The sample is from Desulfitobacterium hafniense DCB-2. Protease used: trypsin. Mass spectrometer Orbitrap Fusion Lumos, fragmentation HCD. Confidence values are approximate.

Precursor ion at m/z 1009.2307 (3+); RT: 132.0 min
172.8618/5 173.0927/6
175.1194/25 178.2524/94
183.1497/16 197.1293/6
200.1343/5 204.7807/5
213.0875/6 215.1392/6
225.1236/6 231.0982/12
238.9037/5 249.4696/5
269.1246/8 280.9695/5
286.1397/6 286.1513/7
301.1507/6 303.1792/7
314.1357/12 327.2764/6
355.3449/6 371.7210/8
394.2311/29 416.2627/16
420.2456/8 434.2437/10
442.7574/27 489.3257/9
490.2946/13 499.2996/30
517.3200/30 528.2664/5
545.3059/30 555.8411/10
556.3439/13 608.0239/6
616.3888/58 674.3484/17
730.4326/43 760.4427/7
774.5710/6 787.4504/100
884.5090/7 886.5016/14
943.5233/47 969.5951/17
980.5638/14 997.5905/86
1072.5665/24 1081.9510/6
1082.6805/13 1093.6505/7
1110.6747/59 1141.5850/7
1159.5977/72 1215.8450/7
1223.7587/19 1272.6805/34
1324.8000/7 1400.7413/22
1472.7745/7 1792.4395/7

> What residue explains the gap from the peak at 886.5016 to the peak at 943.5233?
The gap equals 57.0217 and corresponds to glycine (G), which has a residue mass of 57.0215.

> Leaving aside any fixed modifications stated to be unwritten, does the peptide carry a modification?
Yes. What should be reported: a TMT 6/10/11-plex tag on the N-terminus.

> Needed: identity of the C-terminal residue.
Arginine [R].

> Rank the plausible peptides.
[TMT6plex]-SSLVNGPLLLTETAQLSEGVLEEIQR
Confidence in the match: almost certain

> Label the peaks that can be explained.
175.1194 y(1)+ | 303.1792 y(2)+ | 416.2627 y(3)+ | 545.3059 y(4)+ | 674.3484 y(5)+ | 886.5016 y(7)+ | 943.5233 y(8)+ | 1072.5665 y(9)+ | 1159.5977 y(10)+ | 1272.6805 y(11)+ | 1400.7413 y(12)+ | 517.3200 b(3)+ | 616.3888 b(4)+ | 730.4326 b(5)+ | 787.4504 b(6)+ | 884.5090 b(7)+ | 997.5905 b(8)+ | 1110.6747 b(9)+ | 1223.7587 b(10)+ | 1324.8000 b(11)+ | 286.1513 y(2)-NH3+ | 1141.5850 y(10)-H2O+ | 980.5638 b(8)-NH3+ | 1093.6505 b(9)-NH3+ | 489.3257 a(3)+ | 969.5951 a(8)+ | 1082.6805 a(9)+ | 173.0927 internal-TA | 197.1293 internal-LT-H2O | 213.0875 internal-TE-H2O | 215.1392 internal-LT | 231.0982 internal-TE | 269.1246 internal-NGP | 286.1397 internal-EGV | 301.1507 internal-TAQ